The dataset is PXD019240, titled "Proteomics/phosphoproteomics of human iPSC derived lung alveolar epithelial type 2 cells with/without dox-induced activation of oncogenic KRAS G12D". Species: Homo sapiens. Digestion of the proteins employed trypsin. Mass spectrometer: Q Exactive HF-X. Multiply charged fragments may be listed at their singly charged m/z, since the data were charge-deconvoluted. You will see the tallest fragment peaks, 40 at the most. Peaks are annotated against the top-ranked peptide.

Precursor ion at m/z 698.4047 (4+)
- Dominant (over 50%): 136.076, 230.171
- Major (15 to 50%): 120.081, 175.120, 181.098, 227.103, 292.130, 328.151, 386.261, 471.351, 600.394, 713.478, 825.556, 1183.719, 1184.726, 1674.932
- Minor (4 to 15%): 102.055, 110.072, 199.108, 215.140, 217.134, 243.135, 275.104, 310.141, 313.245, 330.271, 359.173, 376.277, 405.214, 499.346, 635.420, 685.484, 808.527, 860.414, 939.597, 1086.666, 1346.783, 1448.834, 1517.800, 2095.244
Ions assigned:
* 175.120 = y1
* 825.556 = y5
* 939.597 = y6
* 1086.666 = y7
* 1183.719 = y8
* 1346.783 = y9
* 292.130 = b2
* 405.214 = b3
* 808.527 = y5-NH3
* 275.104 = b2-NH3
* 199.108 = PE-CO internal
* 215.140 = LE-CO internal
* 227.103 = PE internal
* 243.135 = LE internal
* 310.141 = PET-H2O internal
* 328.151 = PET internal
* 359.173 = PFN internal
* 471.351 = IK(tmt) internal
* 600.394 = EIK(tmt) internal
* 713.478 = LEIK(tmt) internal
* 102.055 = Imm-E
* 120.081 = Imm-F
* 136.076 = Imm-Y
* 230.171 = intact tag
* 1184.726 = y8 isotope
Potential peptides: {"YQLEIK(tmt)IPETYPFNPPK(tmt)VR": "90%"}
PTMs: a TMT 6/10/11-plex tag on K6 and a TMT 6/10/11-plex tag on K17
Monoisotopic mass: 2789.5886 Da
Error: +0.4 ppm
Cleavages seen: 8 of 18